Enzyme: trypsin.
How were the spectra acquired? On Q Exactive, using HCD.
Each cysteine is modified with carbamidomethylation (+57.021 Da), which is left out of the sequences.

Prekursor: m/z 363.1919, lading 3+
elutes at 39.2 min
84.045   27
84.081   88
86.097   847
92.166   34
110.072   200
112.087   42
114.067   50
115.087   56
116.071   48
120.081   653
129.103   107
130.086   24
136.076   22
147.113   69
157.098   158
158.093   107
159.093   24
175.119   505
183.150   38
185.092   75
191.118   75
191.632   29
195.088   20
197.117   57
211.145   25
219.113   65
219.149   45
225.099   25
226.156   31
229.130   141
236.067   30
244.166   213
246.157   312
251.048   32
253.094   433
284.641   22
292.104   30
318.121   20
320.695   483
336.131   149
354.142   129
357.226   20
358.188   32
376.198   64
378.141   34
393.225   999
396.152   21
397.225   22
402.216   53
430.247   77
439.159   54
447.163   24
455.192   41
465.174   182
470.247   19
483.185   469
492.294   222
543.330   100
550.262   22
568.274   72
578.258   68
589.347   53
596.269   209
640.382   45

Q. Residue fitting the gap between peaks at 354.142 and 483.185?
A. gap=129.043; residue=glutamate (E); residue mass=129.043

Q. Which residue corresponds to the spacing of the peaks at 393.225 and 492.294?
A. Taking the difference yields 99.069, in agreement with valine (V), residue mass 99.068.

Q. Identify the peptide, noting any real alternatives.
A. DHTEIVFAR - high, 99%

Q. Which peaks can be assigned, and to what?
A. y3 (393.23); imm. L/I (86.10); imm. F (120.08); y1 (175.12); b4 (483.19); b2 (253.09); y2 (246.16); y4 (492.29); b5 (596.27); imm. H (110.07); b4-18 (465.17); b3-18 (336.13); y2-17 (229.13); b3 (354.14); y1-17 (158.09); int(FA-28) (191.12); a5 (568.27); b5-18 (578.26); int(FA) (219.11); y3-17 (376.20); y3^2 (197.12); imm. R-17 (112.09); a4 (455.19); imm. E-18 (84.05); a2 (225.10)

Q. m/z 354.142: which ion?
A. The peak at m/z 354.142 comes from b3, that is, the first 3 residues (DHT), charge 1+.

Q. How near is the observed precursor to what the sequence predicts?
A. Theory gives m/z 363.1892; the error is then +7.4 ppm.